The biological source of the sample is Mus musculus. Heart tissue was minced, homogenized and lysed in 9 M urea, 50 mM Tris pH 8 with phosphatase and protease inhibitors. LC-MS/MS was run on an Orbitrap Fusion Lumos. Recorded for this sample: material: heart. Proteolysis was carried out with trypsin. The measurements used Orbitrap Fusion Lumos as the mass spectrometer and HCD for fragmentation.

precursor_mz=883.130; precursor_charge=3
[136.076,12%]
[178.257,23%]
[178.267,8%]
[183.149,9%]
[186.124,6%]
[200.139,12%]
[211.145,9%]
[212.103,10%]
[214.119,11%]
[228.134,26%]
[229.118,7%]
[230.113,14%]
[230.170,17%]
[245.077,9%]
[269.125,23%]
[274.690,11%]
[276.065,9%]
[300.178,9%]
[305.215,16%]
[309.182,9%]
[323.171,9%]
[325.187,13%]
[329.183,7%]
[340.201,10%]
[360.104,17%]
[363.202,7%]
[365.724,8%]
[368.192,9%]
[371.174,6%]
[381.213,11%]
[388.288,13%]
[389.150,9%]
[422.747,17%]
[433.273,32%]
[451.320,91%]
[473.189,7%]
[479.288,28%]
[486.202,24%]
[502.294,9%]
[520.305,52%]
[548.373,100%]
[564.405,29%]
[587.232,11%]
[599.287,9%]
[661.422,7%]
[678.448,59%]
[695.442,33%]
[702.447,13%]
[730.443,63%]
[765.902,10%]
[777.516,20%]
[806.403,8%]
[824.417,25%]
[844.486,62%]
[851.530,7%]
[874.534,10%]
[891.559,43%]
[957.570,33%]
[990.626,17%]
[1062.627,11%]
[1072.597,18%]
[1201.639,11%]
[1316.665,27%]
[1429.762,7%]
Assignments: 136.076 [Imm-Y], 200.139 [a2], 228.134 [b2], 269.125 [internal PNG], 274.690 [y2++], 305.215 [cleaved tag], 329.183 [b3], 368.192 [internal PNGV], 371.174 [internal PIC(cam)], 381.213 [internal PPSV], 389.150 [internal IC(cam)D], 451.320 [y1], 486.202 [internal PIC(cam)D], 548.373 [y2], 599.287 [internal PIC(cam)DL], 695.442 [y3], 806.403 [b8-H2O], 824.417 [b8], 851.530 [y5], 1062.627 [y7]
Shortlist: {"VQTDPPSVPIC(cam)DLYPNGVFPK(tmtpro)": "strong"}
Modifications: carbamidomethylation on C11 and a TMTpro tag on K21; Formula: C115[13C]7H188N26[15N]2O35S; Theoretical neutral mass: 2646.3688 Da; Bonds covered: 8 of 20; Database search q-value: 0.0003